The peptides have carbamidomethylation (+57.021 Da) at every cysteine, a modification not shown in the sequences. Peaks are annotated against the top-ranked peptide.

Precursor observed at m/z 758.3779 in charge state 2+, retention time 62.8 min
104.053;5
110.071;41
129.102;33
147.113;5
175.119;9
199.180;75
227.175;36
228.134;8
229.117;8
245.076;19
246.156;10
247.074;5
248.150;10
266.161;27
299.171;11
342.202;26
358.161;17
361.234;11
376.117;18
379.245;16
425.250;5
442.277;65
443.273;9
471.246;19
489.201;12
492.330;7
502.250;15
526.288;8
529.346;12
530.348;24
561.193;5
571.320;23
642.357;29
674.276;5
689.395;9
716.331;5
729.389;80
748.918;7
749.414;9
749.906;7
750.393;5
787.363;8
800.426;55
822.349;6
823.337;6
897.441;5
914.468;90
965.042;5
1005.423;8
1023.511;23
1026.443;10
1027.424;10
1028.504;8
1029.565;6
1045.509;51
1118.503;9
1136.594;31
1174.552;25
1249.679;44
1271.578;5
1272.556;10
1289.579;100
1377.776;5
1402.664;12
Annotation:
104.053 imm(M)
199.180 a2
227.175 b2
229.117 internal-LD
245.076 internal-DE
246.156 y2
342.202 b3
358.161 internal-LDE
376.117 internal-DEM
425.250 y4-NH3
442.277 y4
471.246 b4
489.201 internal-LDEM
571.320 y5
642.357 y6
716.331 b6
729.389 y7
787.363 b7
800.426 y8
897.441 y9-NH3
914.468 y9
1045.509 y10
1174.552 y11
1271.578 y12-H2O
1272.556 y12-NH3
1289.579 y12
1402.664 y13
Peptide candidates:
1. ILDEMNASAEPVRA | 99%
Modified residues: none
Chemical formula: C63H106N18O23S
Calculated mass: 1514.7399 Da
Precursor error: +0.9 ppm
Intensity explained: 63%
Backbone bonds with an ion: 11 of 13
Protein's organism: Bacteroides intestinalis
Observed mass: 1514.741 Da
Residues whose order the peaks leave open: P11-V12, R13-A14

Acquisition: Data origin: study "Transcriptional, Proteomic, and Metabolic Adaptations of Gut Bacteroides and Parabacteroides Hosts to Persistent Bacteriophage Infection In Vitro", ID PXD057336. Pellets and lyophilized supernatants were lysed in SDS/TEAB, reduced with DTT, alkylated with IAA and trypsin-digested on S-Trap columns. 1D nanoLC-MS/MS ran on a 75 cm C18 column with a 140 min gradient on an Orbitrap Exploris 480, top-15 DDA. Digestion of the proteins employed trypsin. Spectra were recorded on Orbitrap Exploris 480 using HCD fragmentation.